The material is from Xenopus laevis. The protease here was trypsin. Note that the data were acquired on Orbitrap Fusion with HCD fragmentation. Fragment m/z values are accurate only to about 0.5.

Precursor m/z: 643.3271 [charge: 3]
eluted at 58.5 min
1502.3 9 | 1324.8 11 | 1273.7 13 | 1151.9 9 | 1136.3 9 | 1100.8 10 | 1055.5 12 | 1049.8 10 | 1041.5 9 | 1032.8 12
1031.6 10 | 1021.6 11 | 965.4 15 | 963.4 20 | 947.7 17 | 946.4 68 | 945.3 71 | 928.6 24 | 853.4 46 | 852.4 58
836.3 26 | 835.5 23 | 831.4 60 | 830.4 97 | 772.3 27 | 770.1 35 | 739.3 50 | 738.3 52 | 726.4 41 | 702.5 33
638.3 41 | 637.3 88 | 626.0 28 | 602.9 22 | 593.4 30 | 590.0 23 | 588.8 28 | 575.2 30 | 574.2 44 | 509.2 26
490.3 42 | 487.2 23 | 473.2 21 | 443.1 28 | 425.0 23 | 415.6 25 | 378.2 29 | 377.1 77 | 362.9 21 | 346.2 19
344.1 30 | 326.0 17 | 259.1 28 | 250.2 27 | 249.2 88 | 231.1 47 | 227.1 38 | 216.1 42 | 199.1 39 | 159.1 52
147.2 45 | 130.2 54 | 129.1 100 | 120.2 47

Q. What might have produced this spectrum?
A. EFLSKDQDINTFITEK
Match confidence: 99%
Alternatives: nothing close

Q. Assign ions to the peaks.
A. 129.1 = y1-H2O, 830.4 = b7-H2O, 249.2 = a2, 637.3 = y5, 377.1 = y3, 831.4 = b7-H2O isotope, 852.4 = y7, 738.3 = y6, 120.2 = imm(F), 147.2 = y1, 490.3 = y4, 638.3 = y5 isotope, 726.4 = y12(2+), 770.1 = y13(2+), 259.1 = y2-NH3 or b2-H2O, 425.0 = b7(2+), 835.5 = y7-NH3, 473.2 = y4-NH3 or b8-H2O(2+), 963.4 = b8, 965.4 = y8

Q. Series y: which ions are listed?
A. y1, y3, y4, y5, y6, y7, y8, y12 and y13.

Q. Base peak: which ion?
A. The m/z 129.1 peak is y1-H2O, meaning the last residue (K), charge 1+ after loss of water.

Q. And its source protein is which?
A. Eukaryotic Translation initiation factor 4 gamma 1 isoform X1 (eif4g1.L, A0A8J0V8H5), residues 1413 to 1428 (not unique: other genes encoding it, 2).